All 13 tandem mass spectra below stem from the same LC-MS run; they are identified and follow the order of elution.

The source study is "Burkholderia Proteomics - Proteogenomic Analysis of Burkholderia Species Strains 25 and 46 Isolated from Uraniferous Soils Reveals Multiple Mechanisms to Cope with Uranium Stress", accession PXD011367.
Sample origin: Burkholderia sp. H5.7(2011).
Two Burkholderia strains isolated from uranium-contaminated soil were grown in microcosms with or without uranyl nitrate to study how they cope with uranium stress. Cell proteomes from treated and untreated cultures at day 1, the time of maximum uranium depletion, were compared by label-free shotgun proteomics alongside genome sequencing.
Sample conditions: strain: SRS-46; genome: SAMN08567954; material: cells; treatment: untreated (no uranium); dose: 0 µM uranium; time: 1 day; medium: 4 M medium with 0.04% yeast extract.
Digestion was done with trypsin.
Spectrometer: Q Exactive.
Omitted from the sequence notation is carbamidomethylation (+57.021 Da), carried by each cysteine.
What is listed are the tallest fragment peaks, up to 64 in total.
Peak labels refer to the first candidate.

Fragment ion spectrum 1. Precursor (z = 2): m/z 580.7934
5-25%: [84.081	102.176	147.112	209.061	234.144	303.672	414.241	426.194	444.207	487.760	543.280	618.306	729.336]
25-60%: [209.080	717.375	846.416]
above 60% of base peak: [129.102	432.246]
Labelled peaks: y1 +K at 147.112, y2 +S at 234.144, y4 +PT at 432.246, y6 +AD at 618.306, y7 +V at 717.375, y8 +E at 846.416, y9++ +K at 487.760, b4 at 444.207, b5 +V at 543.280, b7 +AD at 729.336, y1-H2O at 129.102, b4-H2O at 426.194, imm(K-NH3) at 84.081
Best match: ADKEVADPTSK
Confidence: 0.99

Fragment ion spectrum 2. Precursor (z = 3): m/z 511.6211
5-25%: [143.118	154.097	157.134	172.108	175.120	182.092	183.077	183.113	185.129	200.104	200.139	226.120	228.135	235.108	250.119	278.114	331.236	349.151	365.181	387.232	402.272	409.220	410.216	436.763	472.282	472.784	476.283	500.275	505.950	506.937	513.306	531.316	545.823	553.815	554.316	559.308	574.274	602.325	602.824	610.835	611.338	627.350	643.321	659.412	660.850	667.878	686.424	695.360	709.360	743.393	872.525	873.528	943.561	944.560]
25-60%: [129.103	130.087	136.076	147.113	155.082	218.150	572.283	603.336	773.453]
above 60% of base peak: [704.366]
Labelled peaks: y1 +K at 147.113, y2 +A at 218.150, y3 +L at 331.236, y4 +A at 402.272, y5 +E at 531.316, y6 +K at 659.412, y7 +N at 773.453, y7++ at 387.232, y8 +V at 872.525, y8++ at 436.763, y9 +A at 943.561, y9++ at 472.282, y10++ +Y at 553.815, y11++ +N at 610.835, b2 +QA at 200.104, y1-H2O at 129.103, y1-NH3 at 130.087, y2-H2O at 200.139, y5-H2O at 513.306, y11-NH3++ at 602.325, b2-H2O at 182.092, b2-NH3 at 183.077, b4-H2O at 409.220, b5-H2O at 572.283, b6-H2O at 643.321, a2 at 172.108, prec-NH3+++ at 505.950, internal AL-CO at 157.134, internal AL at 185.129, internal LN at 228.135, internal YA at 235.108, internal NY-CO at 250.119, internal NY at 278.114, internal NYA at 349.151, imm(Y) at 136.076
Best match: QALNYAVNKEALAK
Confidence: 0.99

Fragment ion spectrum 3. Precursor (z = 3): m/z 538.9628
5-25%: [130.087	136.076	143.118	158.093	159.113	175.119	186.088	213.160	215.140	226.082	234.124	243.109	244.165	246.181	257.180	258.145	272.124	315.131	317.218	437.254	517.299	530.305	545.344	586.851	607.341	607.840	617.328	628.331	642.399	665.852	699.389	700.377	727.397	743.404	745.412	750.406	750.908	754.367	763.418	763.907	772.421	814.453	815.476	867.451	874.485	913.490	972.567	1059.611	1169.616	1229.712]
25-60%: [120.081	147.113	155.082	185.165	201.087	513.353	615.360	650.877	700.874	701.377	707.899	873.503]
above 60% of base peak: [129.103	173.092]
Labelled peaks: y1 +K at 147.113, y2 +V at 246.181, y3 +A at 317.218, y3++ at 159.113, y5 +AE at 517.299, y7 +EV at 745.412, y8 +K at 873.503, y8++ at 437.254, y9 +V at 972.567, y10 +S at 1059.611, y10++ at 530.305, y11++ +L at 586.851, y12 +G at 1229.712, y12++ at 615.360, y13++ +A at 650.877, y14++ +N at 707.899, y15++ +E at 772.421, b2 +AE at 201.087, b3 +N at 315.131, b12 at 1169.616, y1-H2O at 129.103, y1-NH3 at 130.087, y7-H2O at 727.397, y14-NH3++ at 699.389, y15-H2O++ at 763.418, y15-NH3++ at 763.907, a2 at 173.092, internal NA-CO at 158.093, internal NA at 186.088, internal NAG at 243.109, internal KE at 258.145, internal AEA at 272.124
Best match: AENAGLSVKEVAEAVK
Confidence: 0.99

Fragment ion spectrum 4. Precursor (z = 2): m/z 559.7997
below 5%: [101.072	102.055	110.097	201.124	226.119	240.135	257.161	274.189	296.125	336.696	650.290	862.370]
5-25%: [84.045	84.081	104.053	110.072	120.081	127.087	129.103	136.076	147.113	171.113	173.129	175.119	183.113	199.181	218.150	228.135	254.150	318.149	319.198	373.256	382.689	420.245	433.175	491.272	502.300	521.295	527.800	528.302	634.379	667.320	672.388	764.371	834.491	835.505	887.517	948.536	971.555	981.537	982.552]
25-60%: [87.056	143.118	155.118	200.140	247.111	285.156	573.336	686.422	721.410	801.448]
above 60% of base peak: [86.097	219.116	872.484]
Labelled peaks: y1 +R at 175.119, y2 +V at 274.189, y3 +V at 373.256, y4 +E at 502.300, y5 +A at 573.336, y6 +I at 686.422, y7 +D at 801.448, y8 +A at 872.484, y9 +V at 971.555, b2 +M[Oxidation]V at 247.111, b3 +A at 318.149, b4 +D at 433.175, y2-NH3 at 257.161, b2-CH4SO at 183.113, b3-CH4SO at 254.150, a2 at 219.116, prec-CH4SO++ at 527.800, imm(E-H2O) at 84.045, imm(L/I) at 86.097, imm(E) at 102.055, imm(M) at 104.053, prec-CH4SO++ iso1 at 528.302
Best match: M[Oxidation]VADIAEVVR
Confidence: 0.99
Likely co-fragmented peptide: GLNISITTTAK (2+), giving y1 at 147.113, b2 at 171.113, y2 at 218.150, b3 at 285.156, y3 at 319.198, y4 at 420.245, y5 at 521.295, y6 at 634.379, y7 at 721.410, y8 at 834.491, y9 at 948.536

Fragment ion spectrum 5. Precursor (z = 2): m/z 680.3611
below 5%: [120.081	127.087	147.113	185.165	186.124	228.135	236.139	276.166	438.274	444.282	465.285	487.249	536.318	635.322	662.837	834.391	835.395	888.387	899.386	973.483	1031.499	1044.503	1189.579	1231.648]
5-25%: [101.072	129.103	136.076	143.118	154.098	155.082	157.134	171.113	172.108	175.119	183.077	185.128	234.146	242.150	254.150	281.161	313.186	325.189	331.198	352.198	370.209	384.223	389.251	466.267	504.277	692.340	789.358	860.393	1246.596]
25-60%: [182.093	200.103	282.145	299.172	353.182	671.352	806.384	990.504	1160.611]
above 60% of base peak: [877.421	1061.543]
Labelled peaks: y1 +R at 175.119, y2 +T at 276.166, y3 +L at 389.251, y4 +D at 504.277, y5 +M at 635.322, y6 +G at 692.340, y7 +N at 806.384, y8 +A at 877.421, y9 +L at 990.504, y10 +A at 1061.543, y11 +V at 1160.611, y12 +A at 1231.648, b2 +QA at 200.103, b3 +V at 299.172, b4 +A at 370.209, y4-NH3 at 487.249, y7-NH3 at 789.358, y8-NH3 at 860.393, y9-NH3 at 973.483, b2-H2O at 182.093, b2-NH3 at 183.077, b3-H2O at 281.161, b3-NH3 at 282.145, b4-H2O at 352.198, b4-NH3 at 353.182, b5-H2O at 465.285, b5-NH3 at 466.267, b6-H2O at 536.318, a1 at 101.072, a2 at 172.108, prec-H2O++ at 671.352, internal AV-CO at 143.118, internal AL-CO at 157.134, internal AV at 171.113, internal AL at 185.128, internal AVA at 242.150
Best match: QAVALANGMDLTR
Confidence: 0.99

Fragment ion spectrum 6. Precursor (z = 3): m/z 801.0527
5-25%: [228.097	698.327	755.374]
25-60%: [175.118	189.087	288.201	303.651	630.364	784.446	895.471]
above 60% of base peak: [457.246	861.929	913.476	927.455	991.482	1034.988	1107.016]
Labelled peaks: y1 +R at 175.118, y2 +L at 288.201, y5 +GRE at 630.364, y8 +PAD at 913.476, y8++ at 457.246, y12++ at 698.327, y15++ +TLL at 861.929, y16++ +M at 927.455, y18++ +GA at 991.482, y19++ +S at 1034.988, y21++ +GS at 1107.016, b2 +TS at 189.087, y8-H2O at 895.471, b3-H2O at 228.097
Best match: TSGSSGAMTLLTEHDPADGRELR
Confidence: 0.90

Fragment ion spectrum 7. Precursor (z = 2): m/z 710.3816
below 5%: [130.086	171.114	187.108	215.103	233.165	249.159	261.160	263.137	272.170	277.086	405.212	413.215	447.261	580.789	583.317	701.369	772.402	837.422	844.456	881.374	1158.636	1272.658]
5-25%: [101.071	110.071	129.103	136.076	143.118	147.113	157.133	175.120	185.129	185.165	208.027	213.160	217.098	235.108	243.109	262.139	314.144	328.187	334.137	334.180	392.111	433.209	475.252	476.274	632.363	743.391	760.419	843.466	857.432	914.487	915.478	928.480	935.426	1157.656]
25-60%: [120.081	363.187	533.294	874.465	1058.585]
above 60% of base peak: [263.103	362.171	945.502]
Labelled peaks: y1 +K at 147.113, y2 +D at 262.139, y3 +T at 363.187, y4 +I at 476.274, y5 +G at 533.294, y6 +V at 632.363, y7 +Q at 760.419, y8 +N at 874.465, y9 +A at 945.502, y10 +I at 1058.585, y11 +V at 1157.656, b2 +FD at 263.103, b3 +V at 362.171, b4 +I at 475.252, y1-H2O at 129.103, y1-NH3 at 130.086, y7-NH3 at 743.391, y8-NH3 at 857.432, y9-NH3 at 928.480, a2 at 235.108, a3 at 334.180, a4 at 447.261, prec-H2O++ at 701.369, internal GI-CO at 143.118, internal IA-CO at 157.133, internal GI at 171.114, internal IA at 185.129, internal VI-CO at 185.165, internal DV-CO at 187.108, internal VI at 213.160, internal DV at 215.103, internal NQ at 243.109, internal ANQ at 314.144, internal DVI at 328.187, internal ANQV at 413.215, imm(Q) at 101.071, imm(F) at 120.081
Best match: FDVIANQVGITDK
Confidence: 0.99

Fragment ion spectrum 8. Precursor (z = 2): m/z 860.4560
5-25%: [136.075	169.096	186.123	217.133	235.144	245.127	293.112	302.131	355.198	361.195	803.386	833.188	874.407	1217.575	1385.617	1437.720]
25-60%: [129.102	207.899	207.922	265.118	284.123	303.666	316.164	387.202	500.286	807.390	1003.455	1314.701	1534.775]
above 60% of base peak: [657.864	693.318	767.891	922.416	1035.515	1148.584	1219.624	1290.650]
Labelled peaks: y8 at 807.390, y9 +D at 922.416, y11 +LL at 1148.584, y12 +A at 1219.624, y13 +A at 1290.650, y14 +F at 1437.720, y15 +P at 1534.775, y15++ at 767.891, b2 +GK at 186.123, b2-NH3 at 169.096, internal PF-CO at 217.133, internal PF at 245.127, internal PFA at 316.164, internal PFAA at 387.202, internal PFAAL at 500.286
Best match: GKPFAALLDTQSSTAGR
Confidence: 0.99

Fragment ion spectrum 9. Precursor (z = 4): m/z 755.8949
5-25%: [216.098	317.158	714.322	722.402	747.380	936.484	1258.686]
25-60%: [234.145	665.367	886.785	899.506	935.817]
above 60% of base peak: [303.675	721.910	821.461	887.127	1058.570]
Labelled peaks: y2 +SK at 234.145, y9 at 1058.570, y11 +SI at 1258.686, y12++ +A at 665.367, y13++ +L at 721.910, y15++ +QA at 821.461, y17++ +GV at 899.506, y25+++ at 886.785, y26+++ +F at 935.817, b3 +AGS at 216.098, y25+++ iso1 at 887.127
Best match: AGSFDGKVM[Oxidation]DQAGVQALASIPSREELLSK
Confidence: 0.90

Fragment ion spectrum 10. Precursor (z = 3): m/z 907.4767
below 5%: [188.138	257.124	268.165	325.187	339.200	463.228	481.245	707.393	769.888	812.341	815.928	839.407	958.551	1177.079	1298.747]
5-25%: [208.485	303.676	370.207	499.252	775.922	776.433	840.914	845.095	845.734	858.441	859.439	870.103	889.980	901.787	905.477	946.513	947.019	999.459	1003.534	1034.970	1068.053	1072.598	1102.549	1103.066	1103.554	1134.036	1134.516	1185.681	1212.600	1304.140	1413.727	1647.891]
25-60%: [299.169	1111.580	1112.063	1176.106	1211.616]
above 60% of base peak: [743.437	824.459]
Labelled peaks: y7 at 743.437, y9 +SK at 958.551, y10 +N at 1072.598, y11 +I at 1185.681, y12 +L at 1298.747, y13++ +D at 707.393, y14++ +H at 775.922, y15 +P at 1647.891, y15++ at 824.459, y16++ +M at 889.980, y17++ +L at 946.513, y18++ +N at 1003.534, y19++ +E at 1068.053, y20++ +S at 1111.580, y21++ +E at 1176.106, y22++ +A at 1211.616, y24++ +GQ at 1304.140, b3 +LGQ at 299.169, b4 +A at 370.207, b5 +E at 499.252, y15-NH3++ at 815.928, y20-H2O++ at 1102.549, y20-NH3++ at 1103.066, b5-H2O at 481.245, b8-NH3 at 812.341, prec-NH3+++ at 901.787, internal PHDL at 463.228, y17++ iso1 at 947.019
Best match: LGQAESENLMPHDLINSKPISSAIR
Confidence: 0.99

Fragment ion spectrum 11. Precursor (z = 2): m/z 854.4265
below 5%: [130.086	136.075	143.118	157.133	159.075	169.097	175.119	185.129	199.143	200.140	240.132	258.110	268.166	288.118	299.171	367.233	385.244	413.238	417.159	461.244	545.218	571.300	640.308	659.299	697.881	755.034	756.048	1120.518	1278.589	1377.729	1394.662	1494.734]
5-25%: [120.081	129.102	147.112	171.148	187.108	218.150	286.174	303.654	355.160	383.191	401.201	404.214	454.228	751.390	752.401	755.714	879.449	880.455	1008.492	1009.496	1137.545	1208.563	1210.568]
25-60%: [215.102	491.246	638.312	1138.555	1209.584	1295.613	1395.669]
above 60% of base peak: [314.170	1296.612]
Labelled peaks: y1 +K at 147.112, y2 +A at 218.150, y4 +GE at 404.214, y5 +S at 491.246, y6 +F at 638.312, y7 +I at 751.390, y8 +Q at 879.449, y9 +E at 1008.492, y10 +E at 1137.545, y11 +A at 1208.563, y12 +S at 1295.613, y13 +V at 1394.662, b2 +VD at 215.102, b3 +V at 314.170, b4 +V at 413.238, b6 +SA at 571.300, y1-H2O at 129.102, y1-NH3 at 130.086, y2-H2O at 200.140, y10-NH3 at 1120.518, y12-NH3 at 1278.589, a2 at 187.108, a3 at 286.174, a4 at 385.244, internal SA at 159.075, internal VV-CO at 171.148, internal VV at 199.143, internal EQ at 258.110, internal SAE at 288.118, internal DVVS at 401.201, internal SAEE at 417.159, imm(F) at 120.081
Best match: VDVVSAEEQIFSGEAK
Confidence: 0.99

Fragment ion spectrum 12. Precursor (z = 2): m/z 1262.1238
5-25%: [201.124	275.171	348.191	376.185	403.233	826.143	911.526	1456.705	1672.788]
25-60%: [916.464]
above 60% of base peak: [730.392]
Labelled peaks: y3 +AGK at 275.171, y4 +Q at 403.233, y7 +PMV at 730.392, y8 +W at 916.464, y13 at 1456.705, y15 +TD at 1672.788, b2 +TV at 201.124, b3 +F at 348.191, internal FLD at 376.185
Best match: TVFLDFQTDPTENVWPMVQAGK
Confidence: 0.90

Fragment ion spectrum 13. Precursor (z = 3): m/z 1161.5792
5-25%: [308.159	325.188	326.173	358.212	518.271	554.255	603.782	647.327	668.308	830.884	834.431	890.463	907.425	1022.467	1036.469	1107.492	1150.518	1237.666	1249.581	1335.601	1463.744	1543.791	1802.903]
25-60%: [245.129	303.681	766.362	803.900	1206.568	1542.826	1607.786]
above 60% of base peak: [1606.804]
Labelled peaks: y5 at 518.271, y8 +M[Oxidation]LE at 907.425, y9 +D at 1022.467, y10 +Q at 1150.518, y11 +V at 1249.581, y14 +PFL at 1606.804, y14++ at 803.900, b10 at 1036.469, b11 +A at 1107.492, b12 +V at 1206.568, b13 +E at 1335.601, internal PFL at 358.212
Best match: VTGFTNSEEAAVELTEVVPFLVQDM[Oxidation]LETNGAR
Confidence: 0.90